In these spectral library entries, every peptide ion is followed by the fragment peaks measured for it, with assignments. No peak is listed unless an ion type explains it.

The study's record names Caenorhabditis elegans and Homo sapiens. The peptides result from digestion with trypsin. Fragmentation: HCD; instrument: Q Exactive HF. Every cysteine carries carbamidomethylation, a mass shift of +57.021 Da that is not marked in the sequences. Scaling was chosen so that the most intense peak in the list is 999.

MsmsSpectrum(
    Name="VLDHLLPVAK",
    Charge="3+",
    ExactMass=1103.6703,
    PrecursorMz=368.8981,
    data={84.081: (262, "immonium K-NH3"), 86.097: (999, "immonium L/I"), 110.072: (326, "immonium H"), 129.102: (398, "y1-H2O"), 130.087: (259, "y1-NH3"), 147.113: (399, "y1"), 169.133: (149, "int(PV-CO)"), 185.165: (164, "a2"), 197.129: (123, "int(PV)"), 200.139: (95, "y2-H2O"), 201.123: (141, "y2-NH3"), 207.640: (66, "y4^2"), 211.144: (60, "int(LP)"), 213.160: (36, "b2"), 218.150: (444, "y2"), 223.154: (33, "int(HL-CO)"), 225.098: (71, "int(DH-CO)"), 251.150: (81, "int(HL)"), 253.093: (242, "int(DH)"), 268.166: (114, "int(PVA)"), 317.217: (61, "y3"), 364.233: (37, "int(HLL)"), 366.177: (361, "int(LDH)"), 389.252: (286, "y7^2"), 414.271: (331, "y4"), 437.251: (59, "a4"), 437.758: (36, "y8-H2O^2"), 446.765: (61, "y8^2"), 465.247: (90, "b4"), 479.262: (200, "int(LDHL)"), 503.310: (48, "y9^2"), 527.357: (114, "y5"), 578.330: (53, "b5"), 640.440: (98, "y6")}
)
Conf.: 99%